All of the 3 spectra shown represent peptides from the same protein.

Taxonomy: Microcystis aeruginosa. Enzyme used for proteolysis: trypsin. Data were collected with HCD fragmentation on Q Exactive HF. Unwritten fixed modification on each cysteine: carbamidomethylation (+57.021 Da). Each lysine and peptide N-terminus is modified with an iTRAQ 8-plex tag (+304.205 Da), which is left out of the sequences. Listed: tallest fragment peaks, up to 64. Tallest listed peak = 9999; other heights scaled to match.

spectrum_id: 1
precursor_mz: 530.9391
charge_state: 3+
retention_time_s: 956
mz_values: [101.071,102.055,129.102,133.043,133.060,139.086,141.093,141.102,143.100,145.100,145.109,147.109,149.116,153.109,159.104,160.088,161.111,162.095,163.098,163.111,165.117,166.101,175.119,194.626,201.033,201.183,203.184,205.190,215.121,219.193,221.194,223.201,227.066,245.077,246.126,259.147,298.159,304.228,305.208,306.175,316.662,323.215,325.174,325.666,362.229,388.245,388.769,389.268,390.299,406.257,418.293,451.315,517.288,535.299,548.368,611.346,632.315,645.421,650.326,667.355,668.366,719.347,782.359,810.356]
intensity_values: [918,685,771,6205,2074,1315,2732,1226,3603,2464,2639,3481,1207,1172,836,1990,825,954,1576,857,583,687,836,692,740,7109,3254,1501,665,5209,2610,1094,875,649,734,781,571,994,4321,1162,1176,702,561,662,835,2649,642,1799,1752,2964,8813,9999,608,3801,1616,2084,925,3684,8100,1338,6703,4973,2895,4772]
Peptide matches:
#1 TEDCIGCK 99%
Peaks accounted for: E immonium (102.055), C(cam) immonium (133.043), intact tag (305.208), y2++ (306.175), b1+ (406.257), y1+ (451.315), b2-H2O+ (517.288), b2+ (535.299), y2+ (611.346), b3-H2O+ (632.315), b3+ (650.326), y3+ (668.366), a4+ (782.359), b4+ (810.356)

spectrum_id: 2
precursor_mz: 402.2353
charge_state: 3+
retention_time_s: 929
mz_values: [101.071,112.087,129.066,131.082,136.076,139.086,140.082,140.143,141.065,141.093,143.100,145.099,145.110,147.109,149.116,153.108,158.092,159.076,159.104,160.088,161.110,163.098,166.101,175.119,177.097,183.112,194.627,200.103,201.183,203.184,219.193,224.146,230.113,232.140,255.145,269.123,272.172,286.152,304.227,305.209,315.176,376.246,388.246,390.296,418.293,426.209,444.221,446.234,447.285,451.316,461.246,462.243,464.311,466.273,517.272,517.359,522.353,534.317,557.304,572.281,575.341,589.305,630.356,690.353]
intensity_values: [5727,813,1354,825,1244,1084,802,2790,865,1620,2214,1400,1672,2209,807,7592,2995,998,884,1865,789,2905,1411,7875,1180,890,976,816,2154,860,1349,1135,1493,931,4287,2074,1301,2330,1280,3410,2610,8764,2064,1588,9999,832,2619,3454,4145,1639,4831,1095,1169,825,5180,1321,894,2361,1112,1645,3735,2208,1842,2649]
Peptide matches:
#1 AAQIASSPR 99%
Peaks accounted for: Q immonium (101.071), R-NH3 immonium (112.087), y1-NH3+ (158.092), y1+ (175.119), y2-NH3+ (255.145), y2+ (272.172), b1+ (376.246), y4+ (446.234), b2+ (447.285), y5+ (517.272), b3+ (575.341), y6+ (630.356)

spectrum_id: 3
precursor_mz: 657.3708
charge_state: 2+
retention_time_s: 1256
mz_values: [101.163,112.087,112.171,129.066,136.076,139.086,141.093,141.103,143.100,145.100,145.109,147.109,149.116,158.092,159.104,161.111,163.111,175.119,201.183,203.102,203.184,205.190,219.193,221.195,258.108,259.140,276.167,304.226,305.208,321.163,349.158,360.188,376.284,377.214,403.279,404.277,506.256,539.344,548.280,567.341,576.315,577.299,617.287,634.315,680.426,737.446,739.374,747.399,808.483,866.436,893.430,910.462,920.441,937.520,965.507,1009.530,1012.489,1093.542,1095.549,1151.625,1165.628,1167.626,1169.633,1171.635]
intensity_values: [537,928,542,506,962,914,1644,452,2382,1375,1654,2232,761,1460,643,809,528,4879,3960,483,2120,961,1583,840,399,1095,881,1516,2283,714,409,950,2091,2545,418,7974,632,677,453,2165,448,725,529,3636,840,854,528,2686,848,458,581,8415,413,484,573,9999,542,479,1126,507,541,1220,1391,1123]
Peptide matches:
#1 VYLGAETTR 99%
Peaks accounted for: R-NH3 immonium (112.087), int(GA) (129.066), Y immonium (136.076), y1-NH3+ (158.092), y1+ (175.119), int(TT) (203.102), int(GAE) (258.108), y2-NH3+ (259.140), y2+ (276.167), y3-NH3+ (360.188), a1+ (376.284), y3+ (377.214), b1+ (404.277), y4+ (506.256), a2+ (539.344), b2+ (567.341), y5+ (577.299), y6-NH3+ (617.287), y6+ (634.315), b3+ (680.426), b4+ (737.446), y7+ (747.399), b5+ (808.483), y8-NH3+ (893.430), y8+ (910.462), b6+ (937.520)

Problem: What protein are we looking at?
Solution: Photosystem I iron-sulfur center (psaC, B0JJ37).

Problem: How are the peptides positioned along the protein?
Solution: AAQIASSPR (36-44), TEDCIGCK (45-52), VYLGAETTR (67-75).

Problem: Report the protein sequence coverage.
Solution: Covered: 26 of 81 residues = 32%.